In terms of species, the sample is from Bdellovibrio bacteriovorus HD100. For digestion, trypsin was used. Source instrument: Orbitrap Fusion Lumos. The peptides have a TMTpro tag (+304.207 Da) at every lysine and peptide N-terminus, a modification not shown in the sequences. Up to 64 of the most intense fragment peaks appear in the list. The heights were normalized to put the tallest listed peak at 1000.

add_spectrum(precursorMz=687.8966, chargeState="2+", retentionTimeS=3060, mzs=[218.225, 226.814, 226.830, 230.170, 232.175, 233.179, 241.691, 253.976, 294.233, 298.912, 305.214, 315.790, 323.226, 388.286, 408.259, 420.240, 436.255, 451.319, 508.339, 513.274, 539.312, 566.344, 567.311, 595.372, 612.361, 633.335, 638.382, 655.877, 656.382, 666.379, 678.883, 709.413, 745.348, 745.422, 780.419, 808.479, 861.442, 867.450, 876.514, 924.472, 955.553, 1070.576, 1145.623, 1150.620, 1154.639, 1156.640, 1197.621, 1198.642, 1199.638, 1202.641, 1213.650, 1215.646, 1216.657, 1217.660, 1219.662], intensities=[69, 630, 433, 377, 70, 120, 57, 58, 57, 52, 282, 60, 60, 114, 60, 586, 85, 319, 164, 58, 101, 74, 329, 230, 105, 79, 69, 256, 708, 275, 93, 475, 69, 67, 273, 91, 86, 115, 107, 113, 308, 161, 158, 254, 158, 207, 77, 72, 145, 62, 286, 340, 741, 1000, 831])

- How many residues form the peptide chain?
  The peptide is 7 residues long.

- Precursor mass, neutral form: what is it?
  Evaluating 2 × (m/z − 1.00728) gives 1373.779 Da.

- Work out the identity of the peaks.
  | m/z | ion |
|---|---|
| 451.319 | y1 +K |
| 508.339 | y2 +G |
| 595.372 | y3 +S |
| 709.413 | y4 +N |
| 808.479 | y5 +V |
| 955.553 | y6 +F |
| 420.240 | b1 +D |
| 567.311 | b2 +F |
| 666.379 | b3 +V |
| 780.419 | b4 +N |
| 867.450 | b5 +S |
| 924.472 | b6 +G |
| 539.312 | a2 |
| 638.382 | a3 |
| 678.883 | p-H2O^2+ |
| 305.214 | whole tag |

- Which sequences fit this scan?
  {"DFVNSGK": "85%"}

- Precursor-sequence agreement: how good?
  The computed m/z is 687.8973; the error is therefore -1.0 ppm.

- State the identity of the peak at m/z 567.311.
  That's b2 at m/z 567.311, in other words the first 2 residues (DF), charge 1+.

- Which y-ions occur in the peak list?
  y1, y2, y3, y4, y5 and y6.